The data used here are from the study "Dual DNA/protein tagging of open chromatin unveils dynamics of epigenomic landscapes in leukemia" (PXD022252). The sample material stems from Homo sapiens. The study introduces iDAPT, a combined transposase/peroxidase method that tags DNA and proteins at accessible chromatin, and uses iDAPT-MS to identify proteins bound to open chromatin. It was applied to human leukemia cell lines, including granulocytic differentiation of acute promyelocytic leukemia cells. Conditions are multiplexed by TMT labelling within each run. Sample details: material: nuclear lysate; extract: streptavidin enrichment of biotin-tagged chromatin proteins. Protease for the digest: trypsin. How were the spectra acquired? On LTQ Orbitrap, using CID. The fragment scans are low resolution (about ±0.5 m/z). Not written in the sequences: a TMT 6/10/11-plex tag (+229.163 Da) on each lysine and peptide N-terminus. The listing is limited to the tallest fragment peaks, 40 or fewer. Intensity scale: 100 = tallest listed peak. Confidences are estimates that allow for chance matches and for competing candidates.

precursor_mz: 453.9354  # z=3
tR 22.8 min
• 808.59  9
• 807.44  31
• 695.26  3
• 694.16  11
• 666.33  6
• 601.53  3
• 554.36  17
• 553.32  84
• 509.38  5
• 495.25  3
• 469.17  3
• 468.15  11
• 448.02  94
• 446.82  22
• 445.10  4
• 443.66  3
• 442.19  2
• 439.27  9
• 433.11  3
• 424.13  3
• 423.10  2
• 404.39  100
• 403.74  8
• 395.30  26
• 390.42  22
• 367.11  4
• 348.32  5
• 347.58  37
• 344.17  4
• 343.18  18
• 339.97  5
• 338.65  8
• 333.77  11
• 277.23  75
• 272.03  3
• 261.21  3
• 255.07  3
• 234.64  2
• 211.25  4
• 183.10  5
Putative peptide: HTPELPLAPR
Certainty: 99%
Elemental formula: C59[13C]4H103N16[15N]O16; Calculated monoisotopic mass: 1358.7873 Da; Explained intensity: 86%; Protein: Nuclear receptor corepressor 2 (NCOR2, Q9Y618); Protein positions: 1435-1444; Species: Homo sapiens
Fragment ions: 234.64 [b2^2+], 255.07 [y2-17], 272.03 [y2], 277.23 [y5^2+], 333.77 [y6^2+], 338.65 [b4-18^2+], 343.18 [y3], 347.58 [b4^2+], 367.11 [b1], 395.30 [b5-18^2+], 404.39 [b5^2+], 439.27 [y4-17], 443.66 [b6-18^2+], 446.82 [y8^2+], 448.02 [p-18^3+], 468.15 [b2], 469.17 [b2 iso1], 509.38 [b7^2+], 553.32 [y5], 554.36 [y5 iso1], 666.33 [y6], 807.44 [b5], 808.59 [b5 iso1]